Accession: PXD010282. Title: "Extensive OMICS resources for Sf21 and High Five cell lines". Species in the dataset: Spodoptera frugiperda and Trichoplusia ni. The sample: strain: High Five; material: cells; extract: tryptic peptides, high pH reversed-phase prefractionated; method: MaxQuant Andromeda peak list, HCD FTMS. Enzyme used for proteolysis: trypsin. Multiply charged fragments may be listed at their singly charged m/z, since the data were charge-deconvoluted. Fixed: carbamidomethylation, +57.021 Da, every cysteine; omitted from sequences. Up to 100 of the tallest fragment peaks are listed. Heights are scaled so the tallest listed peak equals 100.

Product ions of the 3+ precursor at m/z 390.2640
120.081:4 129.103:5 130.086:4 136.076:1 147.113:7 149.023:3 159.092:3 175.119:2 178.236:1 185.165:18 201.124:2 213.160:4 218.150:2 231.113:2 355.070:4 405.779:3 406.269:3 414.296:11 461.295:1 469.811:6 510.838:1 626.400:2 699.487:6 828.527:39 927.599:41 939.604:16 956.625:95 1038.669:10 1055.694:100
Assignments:
y1-H2O	129.10
y1-NH3	130.09
y1	147.11
a2	185.17
b2	213.16
y7	828.53
y8-NH3	939.60
y8	956.63
y9-NH3	1038.67
y9	1055.69
Matches: {"IVKNINKVLK": 0.90}
Elemental formula: C54H101N15O13
Monoisotopic mass: 1167.7703 Da
Precursor mass error: -0.1 ppm
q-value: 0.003
Order not fixed by the main ion series: N4-L9